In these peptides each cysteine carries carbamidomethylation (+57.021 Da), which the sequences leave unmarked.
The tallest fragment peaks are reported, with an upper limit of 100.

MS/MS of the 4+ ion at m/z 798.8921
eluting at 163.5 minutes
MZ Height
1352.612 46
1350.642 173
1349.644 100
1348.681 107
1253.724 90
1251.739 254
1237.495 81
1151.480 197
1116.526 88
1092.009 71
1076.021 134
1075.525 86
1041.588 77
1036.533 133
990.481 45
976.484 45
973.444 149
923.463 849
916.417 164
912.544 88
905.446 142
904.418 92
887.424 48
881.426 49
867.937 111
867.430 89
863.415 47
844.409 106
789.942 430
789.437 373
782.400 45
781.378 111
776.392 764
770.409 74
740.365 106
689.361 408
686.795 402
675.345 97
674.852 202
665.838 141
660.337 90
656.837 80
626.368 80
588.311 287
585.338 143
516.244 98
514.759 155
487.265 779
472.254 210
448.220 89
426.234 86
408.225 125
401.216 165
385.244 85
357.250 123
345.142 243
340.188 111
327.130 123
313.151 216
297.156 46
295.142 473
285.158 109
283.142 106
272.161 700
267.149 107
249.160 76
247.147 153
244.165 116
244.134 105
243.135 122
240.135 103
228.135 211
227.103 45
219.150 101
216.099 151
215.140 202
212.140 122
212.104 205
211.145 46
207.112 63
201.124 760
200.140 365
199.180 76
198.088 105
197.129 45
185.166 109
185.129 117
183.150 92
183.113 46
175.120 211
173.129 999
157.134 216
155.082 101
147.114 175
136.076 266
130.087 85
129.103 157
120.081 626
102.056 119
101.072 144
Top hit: TVAISDAAQLPHDYCTTPGGTLFSTTPGGTR [high]
Modified residues: only the fixed ones
Chemical formula: C137H214N38O48S
Calculated monoisotopic mass: 3191.5193 Da
Mass error: +6.2 ppm
Species: Homo sapiens
Assigned peaks: 175.120 y1 | 487.265 y5 | 244.134 y5(2+) | 588.311 y6 | 689.361 y7 | 776.392 y8 | 923.463 y9 | 1036.533 y10 | 1348.681 y14 | 674.852 y14(2+) | 201.124 b2 | 272.161 b3 | 385.244 b4 | 660.337 b13(2+) | 905.446 y9-H2O | 665.838 y14-H2O(2+) | 1352.612 y26-NH3(2+) | 183.113 b2-H2O | 173.129 a2 | 244.165 a3 | 357.250 a4 | 155.082 int. PG | 157.134 int. AI-CO | 183.150 int. LP-CO | 185.129 int. AI | 197.129 int. TL-H2O | 198.088 int. GGT-H2O | 211.145 int. LP | 212.104 int. PGG | 215.140 int. TL | 216.099 int. GGT | 313.151 int. TPGG | 345.142 int. SDAA | 426.234 int. PGGTL | 101.072 immonium Q | 120.081 immonium F | 136.076 immonium Y

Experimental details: This one is from Homo sapiens. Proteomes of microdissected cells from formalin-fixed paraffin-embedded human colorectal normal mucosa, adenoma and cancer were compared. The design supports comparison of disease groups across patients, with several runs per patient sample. Sample conditions: material: colorectal tissue, microdissected cells (FFPE); clinical group: cancer. Proteins were cut into peptides with trypsin. Fragmentation: HCD.